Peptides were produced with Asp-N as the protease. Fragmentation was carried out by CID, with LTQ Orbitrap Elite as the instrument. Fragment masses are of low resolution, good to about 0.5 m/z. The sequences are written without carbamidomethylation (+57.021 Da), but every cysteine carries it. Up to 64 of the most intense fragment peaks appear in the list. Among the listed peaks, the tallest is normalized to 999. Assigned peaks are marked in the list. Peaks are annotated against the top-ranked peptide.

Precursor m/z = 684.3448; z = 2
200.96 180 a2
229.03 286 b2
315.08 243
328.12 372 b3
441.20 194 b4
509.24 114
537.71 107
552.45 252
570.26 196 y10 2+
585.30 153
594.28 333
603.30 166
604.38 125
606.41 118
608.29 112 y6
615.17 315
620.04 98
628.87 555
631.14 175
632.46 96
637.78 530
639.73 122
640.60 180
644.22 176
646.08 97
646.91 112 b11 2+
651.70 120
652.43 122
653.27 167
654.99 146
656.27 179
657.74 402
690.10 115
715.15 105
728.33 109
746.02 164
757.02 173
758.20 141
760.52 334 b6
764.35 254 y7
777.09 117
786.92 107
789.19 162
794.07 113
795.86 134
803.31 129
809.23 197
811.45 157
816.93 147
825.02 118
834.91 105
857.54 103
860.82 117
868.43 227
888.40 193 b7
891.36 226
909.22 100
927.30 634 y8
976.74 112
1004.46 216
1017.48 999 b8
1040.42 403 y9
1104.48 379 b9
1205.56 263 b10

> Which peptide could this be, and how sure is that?
DLVIYRQESTSG
Confidence: very high, 99%
Lower-ranked matches: none

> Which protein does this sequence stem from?
Aspartic proteinase sxa1 (sxa1, P32834), residues 384 to 395.

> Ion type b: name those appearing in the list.
b2, b3, b4, b6, b7, b8, b9, b10 and b11.

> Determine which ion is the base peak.
The ion b8 accounts for m/z 1017.48: the first 8 residues (DLVIYRQE), charge 1+.